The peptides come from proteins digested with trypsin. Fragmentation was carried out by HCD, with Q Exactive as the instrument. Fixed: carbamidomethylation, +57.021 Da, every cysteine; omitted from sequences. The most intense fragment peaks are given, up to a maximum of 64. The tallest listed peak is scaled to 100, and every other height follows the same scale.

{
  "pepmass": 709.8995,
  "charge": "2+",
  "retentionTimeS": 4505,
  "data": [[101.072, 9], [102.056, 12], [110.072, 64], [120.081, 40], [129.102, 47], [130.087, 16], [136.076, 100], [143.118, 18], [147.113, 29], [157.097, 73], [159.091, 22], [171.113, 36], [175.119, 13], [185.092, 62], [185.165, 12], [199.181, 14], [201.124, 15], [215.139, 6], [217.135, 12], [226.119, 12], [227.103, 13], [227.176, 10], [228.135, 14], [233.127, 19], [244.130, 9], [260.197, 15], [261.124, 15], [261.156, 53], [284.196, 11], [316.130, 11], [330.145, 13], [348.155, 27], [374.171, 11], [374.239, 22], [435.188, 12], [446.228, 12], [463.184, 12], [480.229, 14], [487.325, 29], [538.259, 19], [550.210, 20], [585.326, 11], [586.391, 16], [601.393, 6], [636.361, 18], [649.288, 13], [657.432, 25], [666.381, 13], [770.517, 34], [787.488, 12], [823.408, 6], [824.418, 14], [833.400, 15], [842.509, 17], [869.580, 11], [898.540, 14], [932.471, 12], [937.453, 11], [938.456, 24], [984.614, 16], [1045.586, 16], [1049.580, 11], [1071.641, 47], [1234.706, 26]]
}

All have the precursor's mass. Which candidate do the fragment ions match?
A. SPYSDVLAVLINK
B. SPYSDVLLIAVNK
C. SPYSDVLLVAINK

Chosen: A (SPYSDVLAVLINK). Count the b and y ions that match: 19 for A, 14 for B and 15 for C.

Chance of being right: 0.99
Interpreted peaks: 129.102 y1-H2O, 130.087 y1-NH3, 136.076 imm(Y), 143.118 internal AV-CO, 147.113 y1, 157.097 a2, 171.113 internal AV, 185.092 b2, 199.181 internal LI-CO, 227.176 internal LI, 228.135 internal IN, 233.127 internal PY-CO, 244.130 y2-NH3, 261.124 internal PY, 261.156 y2, 284.196 internal VLA, 330.145 b3-H2O, 348.155 b3, 374.239 y3, 435.188 b4, 463.184 internal PYSD, 487.325 y4, 550.210 b5, 586.391 y5, 649.288 b6, 657.432 y6, 666.381 y12++, 770.517 y7, 833.400 b8, 869.580 y8, 932.471 b9, 984.614 y9, 1071.641 y10, 1234.706 y11